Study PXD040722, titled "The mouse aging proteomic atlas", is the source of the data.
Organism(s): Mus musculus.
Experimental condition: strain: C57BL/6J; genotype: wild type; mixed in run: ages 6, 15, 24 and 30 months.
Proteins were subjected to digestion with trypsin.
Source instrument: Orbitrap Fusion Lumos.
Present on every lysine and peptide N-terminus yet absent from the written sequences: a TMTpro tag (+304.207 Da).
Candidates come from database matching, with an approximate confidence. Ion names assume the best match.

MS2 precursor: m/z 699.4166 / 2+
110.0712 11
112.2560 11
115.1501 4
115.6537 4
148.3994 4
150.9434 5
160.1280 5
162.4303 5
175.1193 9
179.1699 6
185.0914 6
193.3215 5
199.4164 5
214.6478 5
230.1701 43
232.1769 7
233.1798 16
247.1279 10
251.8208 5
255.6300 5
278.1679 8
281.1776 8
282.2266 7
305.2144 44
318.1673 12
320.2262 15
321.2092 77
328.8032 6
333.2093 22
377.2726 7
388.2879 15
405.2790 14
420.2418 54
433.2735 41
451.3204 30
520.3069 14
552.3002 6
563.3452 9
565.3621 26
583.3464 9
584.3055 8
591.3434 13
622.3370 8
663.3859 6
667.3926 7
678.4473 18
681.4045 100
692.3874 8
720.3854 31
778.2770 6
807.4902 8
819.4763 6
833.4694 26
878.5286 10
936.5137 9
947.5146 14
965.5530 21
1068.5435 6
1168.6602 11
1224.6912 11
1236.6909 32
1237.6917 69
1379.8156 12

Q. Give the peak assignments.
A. y1 +K at 451.3204, y2 +N at 565.3621, y3 +L at 678.4473, y4 +E at 807.4902, y5 +A at 878.5286, y6 +S at 965.5530, b1 +Q at 433.2735, b2 +S at 520.3069, b3 +A at 591.3434, b4 +E at 720.3854, b5 +L at 833.4694, b6 +N at 947.5146, a1 at 405.2790, a3 at 563.3452, a4 at 692.3874, intact tag at 305.2144

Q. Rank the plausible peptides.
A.
1. QSAELNK	confident

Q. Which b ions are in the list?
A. b1, b2, b3, b4, b5 and b6.

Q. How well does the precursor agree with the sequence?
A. The m/z should be 699.4158 in theory, so the error is +1.1 ppm.

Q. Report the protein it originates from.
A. Kinectin (Ktn1, Q61595), residues 447 to 453.

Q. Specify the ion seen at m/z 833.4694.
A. m/z 833.4694 represents b5, namely the first 5 residues (QSAEL), charge 1+.